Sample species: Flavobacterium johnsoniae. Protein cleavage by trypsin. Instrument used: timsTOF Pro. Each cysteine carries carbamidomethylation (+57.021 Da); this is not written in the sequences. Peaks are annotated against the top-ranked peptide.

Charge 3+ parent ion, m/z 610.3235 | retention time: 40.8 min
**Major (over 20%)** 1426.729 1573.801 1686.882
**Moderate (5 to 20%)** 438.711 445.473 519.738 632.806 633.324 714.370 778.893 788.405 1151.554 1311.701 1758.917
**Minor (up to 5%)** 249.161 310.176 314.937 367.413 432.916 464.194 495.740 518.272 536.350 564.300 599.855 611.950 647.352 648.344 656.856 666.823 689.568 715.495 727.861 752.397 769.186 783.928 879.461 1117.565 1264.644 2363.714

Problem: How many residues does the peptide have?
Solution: Number of residues: 15.

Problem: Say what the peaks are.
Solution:
* 310.18 = y_2 +YK
* 536.35 = y_4 +LI
* 1311.70 = y_10
* 1426.73 = y_11 +D
* 1573.80 = y_12 +F
* 1686.88 = y_13 +I
* 879.46 = y_14(2+) +A
* 647.35 = y_10-H2O(2+)
* 778.89 = y_12-NH3(2+)

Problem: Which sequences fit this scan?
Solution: AAIFDNNRDYILIYK (high, 99%)

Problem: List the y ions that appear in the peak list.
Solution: y2, y4, y10, y11, y12, y13 and y14.

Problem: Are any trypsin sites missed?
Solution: Number missed: 1, directly after R8.

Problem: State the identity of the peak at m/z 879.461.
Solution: m/z 879.461 = y_14(2+); the last 14 residues (AIFDNNRDYILIYK), charge 2+.

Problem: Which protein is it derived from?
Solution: Membrane fusion protein, cobalt-zinc-cadmium efflux system (SAMN05444388_10748, A0A1M5QIK6), residues 301 to 315.